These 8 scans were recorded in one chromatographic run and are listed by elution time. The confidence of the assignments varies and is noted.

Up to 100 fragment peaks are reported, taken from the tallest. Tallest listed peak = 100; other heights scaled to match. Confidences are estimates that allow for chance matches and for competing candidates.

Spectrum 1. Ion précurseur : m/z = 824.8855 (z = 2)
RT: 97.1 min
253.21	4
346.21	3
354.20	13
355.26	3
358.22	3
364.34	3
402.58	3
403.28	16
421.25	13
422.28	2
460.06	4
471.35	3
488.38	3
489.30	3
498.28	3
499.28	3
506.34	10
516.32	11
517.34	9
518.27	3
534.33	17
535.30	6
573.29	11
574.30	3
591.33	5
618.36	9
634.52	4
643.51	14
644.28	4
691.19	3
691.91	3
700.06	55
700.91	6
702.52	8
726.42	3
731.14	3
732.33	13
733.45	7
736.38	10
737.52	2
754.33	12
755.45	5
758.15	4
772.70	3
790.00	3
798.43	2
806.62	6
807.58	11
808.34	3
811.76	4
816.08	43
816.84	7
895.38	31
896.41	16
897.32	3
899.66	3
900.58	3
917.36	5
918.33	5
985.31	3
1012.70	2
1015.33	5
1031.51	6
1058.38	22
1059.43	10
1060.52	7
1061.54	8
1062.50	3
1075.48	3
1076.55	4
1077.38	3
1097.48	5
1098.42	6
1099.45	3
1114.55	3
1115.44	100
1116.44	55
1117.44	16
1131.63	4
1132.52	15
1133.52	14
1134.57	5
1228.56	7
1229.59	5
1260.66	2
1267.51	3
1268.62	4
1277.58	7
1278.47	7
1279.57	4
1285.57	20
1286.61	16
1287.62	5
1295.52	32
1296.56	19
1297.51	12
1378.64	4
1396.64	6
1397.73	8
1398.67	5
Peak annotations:
* 253.21 = y_2
* 354.20 = y_3
* 618.36 = y_5
* 732.33 = y_6
* 895.38 = y_7
* 1058.38 = y_8
* 1115.44 = y_9
* 1228.56 = y_10
* 1285.57 = y_11
* 643.51 = y_11(2+)
* 700.06 = y_12(2+)
* 421.25 = b_4
* 534.33 = b_5
* 591.33 = b_6
* 754.33 = b_7
* 917.36 = b_8
* 1031.51 = b_9
* 1132.52 = b_10
* 1295.52 = b_11
* 1396.64 = b_12
* 499.28 = y_4-18
* 1097.48 = y_9-18
* 1098.42 = y_9-17
* 1268.62 = y_11-17
* 346.21 = b_3-18
* 403.28 = b_4-18
* 516.32 = b_5-18
* 573.29 = b_6-18
* 736.38 = b_7-18
* 1114.55 = b_10-18
* 1277.58 = b_11-18
* 1378.64 = b_12-18
* 506.34 = a_5
* 816.08 = parent-18(2+)
* 355.26 = y_3 iso1
* 422.28 = b_4 iso1
* 535.30 = b_5 iso1
* 733.45 = y_6 iso1
* 737.52 = b_7-18 iso1
* 755.45 = b_7 iso1
* 896.41 = y_7 iso1
* 1059.43 = y_8 iso1
* 1099.45 = y_9-17 iso1
* 1116.44 = y_9 iso1
* 1133.52 = b_10 iso1
* 1229.59 = y_10 iso1
* 1286.61 = y_11 iso1
* 1296.56 = b_11 iso1
Candidate peptides:
- SYIGIGYYNTYTPH, probability 99%
PTMs: none
Formula: C78H105N17O23
Share of listed intensity explained: 75%
Bonds covered: 11 of 13
Cleavage: one end was not made by the enzyme

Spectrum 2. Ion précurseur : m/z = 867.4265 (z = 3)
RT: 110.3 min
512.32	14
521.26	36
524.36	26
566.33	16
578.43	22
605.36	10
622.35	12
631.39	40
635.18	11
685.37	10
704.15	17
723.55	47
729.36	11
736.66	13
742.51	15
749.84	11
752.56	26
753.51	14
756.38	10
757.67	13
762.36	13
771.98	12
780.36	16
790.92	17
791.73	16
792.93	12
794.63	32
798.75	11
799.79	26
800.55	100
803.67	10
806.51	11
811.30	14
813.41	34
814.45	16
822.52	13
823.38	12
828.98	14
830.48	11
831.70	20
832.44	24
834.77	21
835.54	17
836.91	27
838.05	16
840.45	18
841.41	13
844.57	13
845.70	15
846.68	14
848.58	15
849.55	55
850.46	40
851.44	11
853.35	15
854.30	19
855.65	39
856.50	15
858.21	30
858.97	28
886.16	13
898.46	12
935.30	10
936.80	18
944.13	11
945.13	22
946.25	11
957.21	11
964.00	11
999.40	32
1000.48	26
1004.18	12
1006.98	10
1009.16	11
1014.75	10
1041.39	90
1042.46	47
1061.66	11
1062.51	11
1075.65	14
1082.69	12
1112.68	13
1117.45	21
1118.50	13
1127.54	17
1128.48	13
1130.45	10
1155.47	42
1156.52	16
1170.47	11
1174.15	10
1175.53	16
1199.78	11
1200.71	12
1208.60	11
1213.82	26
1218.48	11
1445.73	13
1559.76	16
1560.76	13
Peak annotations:
* 566.33 = y_4
* 729.36 = y_5
* 830.48 = y_6
* 1041.39 = y_8
* 521.26 = y_8(2+)
* 1155.47 = y_9
* 742.51 = y_12(2+)
* 798.75 = y_13(2+)
* 945.13 = y_15(2+)
* 1208.60 = y_20(2+)
* 524.36 = b_5
* 1117.45 = b_10
* 1218.48 = b_11
* 1445.73 = b_13
* 723.55 = b_13(2+)
* 1559.76 = b_14
* 780.36 = b_14(2+)
* 828.98 = b_15(2+)
* 886.16 = b_16(2+)
* 1213.82 = b_21(2+)
* 1042.46 = y_8 iso1
* 1118.50 = b_10 iso1
* 1156.52 = y_9 iso1
* 1560.76 = b_14 iso1
Candidate peptides:
- ALPNQSTYELTNLNPNTYYEVR, probability 99%
PTMs: none
Formula: C115H174N30O39
Share of listed intensity explained: 29%
Bonds covered: 13 of 21
Cleavage: one end was not made by the enzyme

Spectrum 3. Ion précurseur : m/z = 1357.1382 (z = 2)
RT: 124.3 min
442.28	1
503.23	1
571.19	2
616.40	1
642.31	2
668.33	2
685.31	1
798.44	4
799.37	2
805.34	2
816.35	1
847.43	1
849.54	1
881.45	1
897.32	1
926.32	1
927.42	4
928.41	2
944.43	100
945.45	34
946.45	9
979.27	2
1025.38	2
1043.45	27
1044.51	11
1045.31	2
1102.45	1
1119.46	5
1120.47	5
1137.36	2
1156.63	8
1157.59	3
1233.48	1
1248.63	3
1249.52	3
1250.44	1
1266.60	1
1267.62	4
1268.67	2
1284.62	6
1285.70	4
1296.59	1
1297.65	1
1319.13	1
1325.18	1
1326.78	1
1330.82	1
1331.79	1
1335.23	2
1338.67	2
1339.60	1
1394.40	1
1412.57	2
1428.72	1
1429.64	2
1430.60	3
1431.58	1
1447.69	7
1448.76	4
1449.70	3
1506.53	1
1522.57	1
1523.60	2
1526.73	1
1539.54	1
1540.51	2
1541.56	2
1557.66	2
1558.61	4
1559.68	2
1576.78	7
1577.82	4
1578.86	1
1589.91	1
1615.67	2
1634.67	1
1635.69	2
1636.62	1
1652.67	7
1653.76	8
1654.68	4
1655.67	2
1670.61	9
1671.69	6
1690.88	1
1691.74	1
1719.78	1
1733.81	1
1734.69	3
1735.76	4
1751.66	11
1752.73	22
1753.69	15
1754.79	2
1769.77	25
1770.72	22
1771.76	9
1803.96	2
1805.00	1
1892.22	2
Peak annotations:
* 944.43 = y_8
* 1043.45 = y_9
* 1156.63 = y_10
* 1284.62 = y_11
* 1447.69 = y_12
* 1576.78 = y_13
* 1557.66 = b_13
* 1670.61 = b_14
* 1769.77 = b_15
* 927.42 = y_8-17
* 1267.62 = y_11-17
* 1430.60 = y_12-17
* 1558.61 = y_13-18
* 1119.46 = b_10-18
* 1412.57 = b_12-17
* 1652.67 = b_14-18
* 1653.76 = b_14-17
* 1751.66 = b_15-18
* 1752.73 = b_15-17
* 928.41 = y_8-17 iso1
* 945.45 = y_8 iso1
* 1044.51 = y_9 iso1
* 1157.59 = y_10 iso1
* 1268.67 = y_11-17 iso1
* 1285.70 = y_11 iso1
* 1431.58 = y_12-17 iso1
* 1448.76 = y_12 iso1
* 1577.82 = y_13 iso1
* 1654.68 = b_14-17 iso1
* 1671.69 = b_14 iso1
* 1753.69 = b_15-17 iso1
* 1770.72 = b_15 iso1
Candidate peptides:
- ENTEGEYSNLEYQIVPGC[+71.0371]IENLK, probability 70%

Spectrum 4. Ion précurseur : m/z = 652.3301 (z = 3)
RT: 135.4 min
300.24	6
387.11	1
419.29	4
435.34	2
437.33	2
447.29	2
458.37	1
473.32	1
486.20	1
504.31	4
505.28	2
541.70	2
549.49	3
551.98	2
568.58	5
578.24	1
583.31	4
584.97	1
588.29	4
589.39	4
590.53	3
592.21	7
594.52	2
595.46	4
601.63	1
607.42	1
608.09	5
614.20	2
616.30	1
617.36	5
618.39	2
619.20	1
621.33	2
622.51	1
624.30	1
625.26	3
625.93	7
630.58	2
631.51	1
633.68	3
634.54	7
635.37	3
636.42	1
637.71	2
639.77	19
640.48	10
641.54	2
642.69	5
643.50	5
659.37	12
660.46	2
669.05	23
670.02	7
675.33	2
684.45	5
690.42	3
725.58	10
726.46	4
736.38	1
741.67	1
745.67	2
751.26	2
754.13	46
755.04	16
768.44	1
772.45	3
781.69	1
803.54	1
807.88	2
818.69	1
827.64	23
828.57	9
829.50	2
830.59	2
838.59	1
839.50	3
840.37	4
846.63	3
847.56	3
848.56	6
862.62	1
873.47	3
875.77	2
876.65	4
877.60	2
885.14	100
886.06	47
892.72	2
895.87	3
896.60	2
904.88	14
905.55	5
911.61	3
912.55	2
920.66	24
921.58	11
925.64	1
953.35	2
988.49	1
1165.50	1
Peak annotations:
* 588.29 = y_5
* 659.37 = y_6
* 772.45 = y_7
* 873.47 = y_8
* 437.33 = y_8(2+)
* 920.66 = y_15(2+)
* 840.37 = b_6
* 684.45 = b_11(2+)
* 848.56 = b_14(2+)
* 904.88 = b_15(2+)
* 639.77 = b_10-18(2+)
* 660.46 = y_6 iso1
Candidate peptides:
- DYREFELETIAN[+0.9840]NVIK, probability 90%
- DYREFELETIANN[+0.9840]VIK, probability 10%
These differ only in where the modification sits.
PTMs: deamidation on N12
Formula: C87H135N21O30
Share of listed intensity explained: 16%
Bonds covered: 8 of 15

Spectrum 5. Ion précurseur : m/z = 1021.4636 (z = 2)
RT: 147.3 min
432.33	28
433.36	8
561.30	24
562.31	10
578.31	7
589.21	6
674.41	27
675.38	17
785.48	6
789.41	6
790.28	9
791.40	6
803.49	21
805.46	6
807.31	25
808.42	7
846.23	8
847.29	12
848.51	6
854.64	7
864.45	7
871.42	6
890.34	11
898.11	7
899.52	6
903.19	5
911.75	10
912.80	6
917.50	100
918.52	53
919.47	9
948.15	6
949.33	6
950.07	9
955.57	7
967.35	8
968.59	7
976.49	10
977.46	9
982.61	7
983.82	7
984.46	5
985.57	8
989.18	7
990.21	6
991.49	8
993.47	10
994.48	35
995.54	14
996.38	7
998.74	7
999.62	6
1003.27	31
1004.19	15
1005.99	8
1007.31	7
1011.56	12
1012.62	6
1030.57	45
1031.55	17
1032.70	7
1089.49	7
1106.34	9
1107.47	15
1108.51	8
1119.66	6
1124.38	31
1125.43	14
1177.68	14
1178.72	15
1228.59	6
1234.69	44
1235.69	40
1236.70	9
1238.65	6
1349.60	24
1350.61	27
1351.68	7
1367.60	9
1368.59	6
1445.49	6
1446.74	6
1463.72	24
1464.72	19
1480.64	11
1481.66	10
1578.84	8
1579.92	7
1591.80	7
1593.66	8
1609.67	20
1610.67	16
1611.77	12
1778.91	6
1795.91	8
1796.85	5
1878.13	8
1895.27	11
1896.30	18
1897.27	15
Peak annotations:
* 432.33 = y_3
* 561.30 = y_4
* 674.41 = y_5
* 803.49 = y_6
* 917.50 = y_7
* 1030.57 = y_8
* 1177.68 = y_9
* 1234.69 = y_10
* 1463.72 = y_12
* 1578.84 = y_13
* 854.64 = y_14(2+)
* 985.57 = y_16(2+)
* 578.31 = b_5
* 807.31 = b_7
* 864.45 = b_8
* 1124.38 = b_10
* 1238.65 = b_11
* 1367.60 = b_12
* 1480.64 = b_13
* 1609.67 = b_14
* 785.48 = y_6-18
* 899.52 = y_7-18
* 1446.74 = y_12-17
* 976.49 = y_16-18(2+)
* 789.41 = b_7-18
* 790.28 = b_7-17
* 846.23 = b_8-18
* 847.29 = b_8-17
* 993.47 = b_9-18
* 1107.47 = b_10-17
* 1350.61 = b_12-17
* 1591.80 = b_14-18
* 1349.60 = y_11 or b_12-18
* 433.36 = y_3 iso1
* 562.31 = y_4 iso1
* 808.42 = b_7 iso1
* 918.52 = y_7 iso1
* 1031.55 = y_8 iso1
* 1108.51 = b_10-17 iso1
* 1125.43 = b_10 iso1
* 1235.69 = y_10 iso1
* 1351.68 = b_12-17 iso1
* 1368.59 = b_12 iso1
* 1464.72 = y_12 iso1
* 1481.66 = b_13 iso1
* 1579.92 = y_13 iso1
* 1610.67 = b_14 iso1
Candidate peptides:
- AFDEDNDGFINELEWVK selected as M+1, probability 99%
PTMs: none
Formula: C92H129N21O32
Share of listed intensity explained: 63%
Bonds covered: 12 of 16

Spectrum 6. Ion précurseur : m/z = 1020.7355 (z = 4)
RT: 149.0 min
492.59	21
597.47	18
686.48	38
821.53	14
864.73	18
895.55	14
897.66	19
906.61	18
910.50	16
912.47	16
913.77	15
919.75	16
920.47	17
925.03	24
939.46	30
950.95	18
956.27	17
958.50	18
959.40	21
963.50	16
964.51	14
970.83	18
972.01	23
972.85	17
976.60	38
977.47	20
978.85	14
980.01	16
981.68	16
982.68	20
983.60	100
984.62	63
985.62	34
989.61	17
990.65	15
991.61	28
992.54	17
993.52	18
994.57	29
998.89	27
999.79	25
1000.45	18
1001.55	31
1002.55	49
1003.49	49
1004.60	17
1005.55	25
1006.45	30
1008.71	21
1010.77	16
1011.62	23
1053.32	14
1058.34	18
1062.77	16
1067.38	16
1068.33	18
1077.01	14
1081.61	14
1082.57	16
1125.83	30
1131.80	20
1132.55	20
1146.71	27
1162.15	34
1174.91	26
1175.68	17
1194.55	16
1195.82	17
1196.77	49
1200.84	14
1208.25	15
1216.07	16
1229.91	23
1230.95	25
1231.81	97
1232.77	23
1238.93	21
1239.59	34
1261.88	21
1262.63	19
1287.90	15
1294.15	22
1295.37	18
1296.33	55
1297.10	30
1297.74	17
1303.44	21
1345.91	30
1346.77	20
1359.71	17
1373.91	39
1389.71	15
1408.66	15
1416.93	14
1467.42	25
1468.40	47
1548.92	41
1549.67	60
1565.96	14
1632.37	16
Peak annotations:
* 686.48 = y_6
* 983.60 = y_9
* 1146.71 = y_10
* 1389.71 = y_12
* 1162.15 = y_31(3+)
* 597.47 = b_6
* 1196.77 = b_22(2+)
* 1231.81 = b_23(2+)
* 1296.33 = b_24(2+)
* 1345.91 = b_25(2+)
* 1548.92 = b_28(2+)
* 963.50 = b_10-17
* 1081.61 = b_11 or b_20(2+)
* 984.62 = y_9 iso1
Candidate peptides:
- LAGILEPNDGTC[+57.0215]HLN[+0.9840]GDGYYTEAEVQDYPSIGQIIQK, probability 60%
- LAGILEPN[+0.9840]DGTC[+57.0215]HLNGDGYYTEAEVQDYPSIGQIIQK, probability 30%

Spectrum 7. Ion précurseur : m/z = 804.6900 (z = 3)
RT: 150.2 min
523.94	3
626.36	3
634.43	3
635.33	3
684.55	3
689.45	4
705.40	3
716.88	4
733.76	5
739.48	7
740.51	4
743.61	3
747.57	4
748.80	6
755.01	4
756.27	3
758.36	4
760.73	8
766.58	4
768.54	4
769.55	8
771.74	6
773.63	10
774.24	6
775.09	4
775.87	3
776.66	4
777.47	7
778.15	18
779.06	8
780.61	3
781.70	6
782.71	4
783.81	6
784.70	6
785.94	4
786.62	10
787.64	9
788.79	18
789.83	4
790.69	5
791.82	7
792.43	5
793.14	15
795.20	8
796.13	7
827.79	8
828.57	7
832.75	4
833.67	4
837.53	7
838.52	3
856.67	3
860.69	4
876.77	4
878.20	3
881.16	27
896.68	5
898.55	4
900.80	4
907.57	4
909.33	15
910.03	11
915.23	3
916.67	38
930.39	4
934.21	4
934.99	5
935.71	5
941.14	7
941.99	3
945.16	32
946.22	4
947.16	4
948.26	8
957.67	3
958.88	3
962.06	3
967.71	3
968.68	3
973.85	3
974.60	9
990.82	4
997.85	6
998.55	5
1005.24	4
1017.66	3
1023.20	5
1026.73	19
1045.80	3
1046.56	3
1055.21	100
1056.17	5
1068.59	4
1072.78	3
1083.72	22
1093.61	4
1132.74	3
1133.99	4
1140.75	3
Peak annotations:
* 626.36 = y_5
* 945.16 = y_16(2+)
* 1026.73 = y_17(2+)
* 1055.21 = y_18(2+)
* 1083.72 = y_19(2+)
* 758.36 = b_7
* 909.33 = y_8 or y_15(2+)
Candidate peptides:
- DMGGYAYTSD[+57.0215]FTHAVIDNLQH, probability 30%
- DMGGYAYTSDFTH[+57.0215]AVIDNLQH, probability 20%
- D[+57.0215]MGGYAYTSDFTHAVIDNLQH, probability 10%
- DM[+57.0215]GGYAYTSDFTHAVIDNLQH, probability 10%
These differ only in where the modification sits.

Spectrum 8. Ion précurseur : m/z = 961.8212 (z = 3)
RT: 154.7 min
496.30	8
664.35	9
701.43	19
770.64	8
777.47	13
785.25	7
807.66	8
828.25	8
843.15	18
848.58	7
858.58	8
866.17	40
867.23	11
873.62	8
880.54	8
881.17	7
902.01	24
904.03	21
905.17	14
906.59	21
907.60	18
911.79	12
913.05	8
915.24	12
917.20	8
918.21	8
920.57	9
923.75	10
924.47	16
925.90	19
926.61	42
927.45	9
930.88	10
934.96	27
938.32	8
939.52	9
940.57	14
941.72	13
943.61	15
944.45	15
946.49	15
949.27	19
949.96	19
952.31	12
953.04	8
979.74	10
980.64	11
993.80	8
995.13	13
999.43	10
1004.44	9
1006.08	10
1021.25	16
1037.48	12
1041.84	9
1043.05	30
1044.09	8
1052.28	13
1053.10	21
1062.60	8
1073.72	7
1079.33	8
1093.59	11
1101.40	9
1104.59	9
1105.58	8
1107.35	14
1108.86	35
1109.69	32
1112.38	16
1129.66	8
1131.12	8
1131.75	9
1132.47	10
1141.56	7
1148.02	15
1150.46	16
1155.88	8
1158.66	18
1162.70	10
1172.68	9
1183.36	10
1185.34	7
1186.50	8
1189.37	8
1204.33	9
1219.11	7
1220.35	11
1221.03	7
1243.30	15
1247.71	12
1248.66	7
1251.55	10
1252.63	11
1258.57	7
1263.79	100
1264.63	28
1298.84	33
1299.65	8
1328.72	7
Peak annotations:
* 496.30 = y_4
* 906.59 = y_8
* 1021.25 = y_9
* 1150.46 = y_10
* 873.62 = y_15(2+)
* 902.01 = y_16(2+)
* 995.13 = y_18(2+)
* 1108.86 = y_20(2+)
* 1158.66 = y_21(2+)
* 1263.79 = y_23(2+)
* 1004.44 = y_9-17
* 1132.47 = y_10-18
* 1251.55 = y_11 or b_12
Candidate peptides:
- Q[+0.9840]DLPLVIDADGLHMITEDPSIITGYR, probability 50%
- QDLPLVIDADGLHMITEDPSIITGYR selected as M+1, probability 40%
The extra dalton could be deamidation or an isotope peak.

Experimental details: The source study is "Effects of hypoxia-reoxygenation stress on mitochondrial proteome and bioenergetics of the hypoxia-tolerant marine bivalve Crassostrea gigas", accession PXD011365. The sample was prepared from Magallana gigas. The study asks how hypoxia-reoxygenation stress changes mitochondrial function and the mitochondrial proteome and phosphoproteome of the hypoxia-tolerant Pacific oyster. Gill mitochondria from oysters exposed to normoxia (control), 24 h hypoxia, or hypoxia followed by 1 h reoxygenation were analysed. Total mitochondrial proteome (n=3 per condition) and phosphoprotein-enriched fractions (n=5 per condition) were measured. The sample: material: gill mitochondria; extract: phosphoprotein-enriched mitochondrial proteins. Digest: trypsin. Which fragmentation method? CID. The fragment scans are low resolution (about ±0.5 m/z).